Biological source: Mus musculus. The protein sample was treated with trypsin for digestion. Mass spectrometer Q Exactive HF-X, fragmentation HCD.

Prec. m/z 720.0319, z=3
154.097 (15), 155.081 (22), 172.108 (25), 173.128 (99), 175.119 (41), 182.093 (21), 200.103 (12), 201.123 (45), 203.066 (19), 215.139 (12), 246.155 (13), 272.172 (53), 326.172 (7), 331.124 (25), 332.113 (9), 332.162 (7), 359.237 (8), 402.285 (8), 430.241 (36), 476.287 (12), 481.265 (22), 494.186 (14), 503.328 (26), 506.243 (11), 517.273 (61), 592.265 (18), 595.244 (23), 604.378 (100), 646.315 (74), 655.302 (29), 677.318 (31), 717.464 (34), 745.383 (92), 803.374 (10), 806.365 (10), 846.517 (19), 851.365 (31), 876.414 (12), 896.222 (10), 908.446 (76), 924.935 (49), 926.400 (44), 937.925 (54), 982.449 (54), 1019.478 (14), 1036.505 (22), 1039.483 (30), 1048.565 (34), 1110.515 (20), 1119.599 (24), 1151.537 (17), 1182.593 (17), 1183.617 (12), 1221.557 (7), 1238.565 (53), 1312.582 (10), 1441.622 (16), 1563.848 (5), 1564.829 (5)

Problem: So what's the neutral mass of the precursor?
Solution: 2157.074 Da, i.e. (m/z − 1.00728) × 3.

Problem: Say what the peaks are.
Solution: 402.285 is y3+, 503.328 is y4+, 604.378 is y5+, 717.464 is y6+, 359.237 is y6++, 846.517 is y7+, 481.265 is y8++, 1048.565 is y9+, 1119.599 is y10+, 1563.848 is y14+, 595.244 is b5+, 926.400 is b8+, 1039.483 is b9+, 1110.515 is b10+, 1312.582 is b12+, 1441.622 is b13+, 332.162 is internal PAY

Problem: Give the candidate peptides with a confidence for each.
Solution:
1. VNDEHPAYLASDEITTVRK (confident)

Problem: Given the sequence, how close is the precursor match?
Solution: Expected m/z 720.0307; deviation +1.7 ppm.

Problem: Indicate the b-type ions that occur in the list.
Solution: b5, b8, b9, b10, b12 and b13.

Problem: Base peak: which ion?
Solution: m/z 604.378 is labelled y5+, which refers to the last 5 residues (TTVRK), charge 1+.

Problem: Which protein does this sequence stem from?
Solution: Dynamin-like GTPase OPA1, mitochondrial (Opa1, P58281), residues 801 to 819 (shared; other genes: 1).